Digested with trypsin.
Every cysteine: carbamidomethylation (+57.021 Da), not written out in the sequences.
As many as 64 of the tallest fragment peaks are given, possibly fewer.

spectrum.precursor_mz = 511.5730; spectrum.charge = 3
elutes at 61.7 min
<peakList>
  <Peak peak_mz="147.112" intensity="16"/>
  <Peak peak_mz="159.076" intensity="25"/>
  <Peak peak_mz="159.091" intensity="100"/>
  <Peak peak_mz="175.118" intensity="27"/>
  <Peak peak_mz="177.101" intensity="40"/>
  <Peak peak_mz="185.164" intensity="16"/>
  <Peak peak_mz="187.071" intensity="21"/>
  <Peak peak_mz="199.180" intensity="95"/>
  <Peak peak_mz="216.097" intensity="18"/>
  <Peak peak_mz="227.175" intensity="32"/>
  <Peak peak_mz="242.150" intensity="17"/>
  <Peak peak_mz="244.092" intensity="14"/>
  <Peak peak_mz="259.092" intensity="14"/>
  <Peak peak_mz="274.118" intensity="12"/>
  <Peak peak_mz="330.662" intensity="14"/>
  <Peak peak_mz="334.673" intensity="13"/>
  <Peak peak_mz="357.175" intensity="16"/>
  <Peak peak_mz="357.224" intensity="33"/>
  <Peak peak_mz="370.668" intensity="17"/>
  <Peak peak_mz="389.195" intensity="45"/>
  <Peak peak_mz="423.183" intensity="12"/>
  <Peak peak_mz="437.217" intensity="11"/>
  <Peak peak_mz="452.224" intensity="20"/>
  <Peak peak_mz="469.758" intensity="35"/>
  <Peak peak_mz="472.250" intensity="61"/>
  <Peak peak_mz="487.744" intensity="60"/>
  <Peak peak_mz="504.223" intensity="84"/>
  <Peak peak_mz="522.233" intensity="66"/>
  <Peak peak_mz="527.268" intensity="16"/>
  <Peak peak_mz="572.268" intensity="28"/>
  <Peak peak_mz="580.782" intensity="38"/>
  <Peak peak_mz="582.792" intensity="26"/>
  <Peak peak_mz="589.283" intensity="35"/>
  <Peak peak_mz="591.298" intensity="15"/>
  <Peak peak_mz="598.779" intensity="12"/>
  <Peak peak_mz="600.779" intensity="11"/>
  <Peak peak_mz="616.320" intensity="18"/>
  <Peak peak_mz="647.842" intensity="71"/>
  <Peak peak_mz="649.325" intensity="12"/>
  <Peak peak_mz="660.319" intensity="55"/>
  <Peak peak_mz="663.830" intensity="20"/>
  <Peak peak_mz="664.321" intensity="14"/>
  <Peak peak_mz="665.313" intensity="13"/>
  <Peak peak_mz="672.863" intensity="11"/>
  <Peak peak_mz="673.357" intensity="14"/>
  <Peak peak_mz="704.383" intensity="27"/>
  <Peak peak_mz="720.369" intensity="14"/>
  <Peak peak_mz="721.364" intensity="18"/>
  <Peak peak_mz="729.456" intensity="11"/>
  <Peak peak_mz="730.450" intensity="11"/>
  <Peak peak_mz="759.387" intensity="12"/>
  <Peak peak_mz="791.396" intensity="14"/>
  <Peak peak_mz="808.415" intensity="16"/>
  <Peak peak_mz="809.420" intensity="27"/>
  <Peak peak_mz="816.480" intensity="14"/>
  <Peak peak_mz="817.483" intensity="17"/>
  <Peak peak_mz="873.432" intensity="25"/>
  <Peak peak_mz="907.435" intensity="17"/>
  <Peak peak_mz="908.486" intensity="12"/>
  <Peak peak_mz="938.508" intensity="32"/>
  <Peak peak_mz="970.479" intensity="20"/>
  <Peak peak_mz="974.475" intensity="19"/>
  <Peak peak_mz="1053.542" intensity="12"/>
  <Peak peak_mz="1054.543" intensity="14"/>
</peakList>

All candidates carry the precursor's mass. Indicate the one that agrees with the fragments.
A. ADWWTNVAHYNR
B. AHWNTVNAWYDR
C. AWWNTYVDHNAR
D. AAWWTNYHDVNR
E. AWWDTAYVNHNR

ADWWTNVAHYNR, choice A. Counting the matched b and y ions gives 12 for A, 1 for B, 1 for C, 1 for D and 5 for E.

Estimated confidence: 99%
Fragment matches: 175.118 -> y1, 452.224 -> y3, 589.283 -> y4, 660.319 -> y5, 330.662 -> y5(2+), 759.387 -> y6, 873.432 -> y7, 437.217 -> y7(2+), 974.475 -> y8, 487.744 -> y8(2+), 580.782 -> y9(2+), 187.071 -> b2, 665.313 -> y10-NH3(2+), 159.076 -> a2, 159.091 -> immonium W